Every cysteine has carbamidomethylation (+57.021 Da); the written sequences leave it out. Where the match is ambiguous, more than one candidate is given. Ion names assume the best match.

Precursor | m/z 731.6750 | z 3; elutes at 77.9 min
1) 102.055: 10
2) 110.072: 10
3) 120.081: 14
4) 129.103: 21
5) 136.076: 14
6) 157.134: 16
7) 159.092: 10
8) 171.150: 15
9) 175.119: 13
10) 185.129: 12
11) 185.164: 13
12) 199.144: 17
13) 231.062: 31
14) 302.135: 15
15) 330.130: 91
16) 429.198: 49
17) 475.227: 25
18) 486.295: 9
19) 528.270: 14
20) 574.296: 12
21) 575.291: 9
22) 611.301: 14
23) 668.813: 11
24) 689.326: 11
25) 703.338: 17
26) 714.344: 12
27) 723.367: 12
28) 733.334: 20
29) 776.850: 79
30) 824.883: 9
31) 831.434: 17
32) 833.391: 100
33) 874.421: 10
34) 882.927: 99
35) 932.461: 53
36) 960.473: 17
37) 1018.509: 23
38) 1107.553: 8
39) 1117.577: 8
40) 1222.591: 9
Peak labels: y1 +R = 175.119; y4 +GQD = 475.227; y5 +V = 574.296; y6 +E = 703.338; y7 +K = 831.434; y8 +E = 960.473; y9 +F = 1107.553; y10^2 +N = 611.301; y11^2 +D = 668.813; y12^2 +E = 733.334; y13^2 +S = 776.850; y14^2 +L = 833.391; y15^2 +V = 882.927; y16^2 +V = 932.461; b2 +DD = 231.062; b3 +V = 330.130; b4 +V = 429.198; b5 +V = 528.270; y14-17^2 = 824.883; y15-17^2 = 874.421; a3 = 302.135; VV-28 internal = 171.150; VV internal = 199.144; imm(E) = 102.055; imm(F) = 120.081
Possible sequences: {"DDVVVLSEDNFEKEVGQDR": "90%"}
Modified residues: none
Calculated monoisotopic mass: 2192.0233 Da
Intensity explained: 80%
Backbone bonds with an ion: 15 of 18
Neutral mass: 2192.003 Da

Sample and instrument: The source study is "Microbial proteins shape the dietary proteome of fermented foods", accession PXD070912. Conditions of this sample: material: tempeh; extract: SDS lysate, S-Trap tryptic peptides. Proteins were cut into peptides with trypsin. How were the spectra acquired? On Orbitrap Exploris 480, using HCD.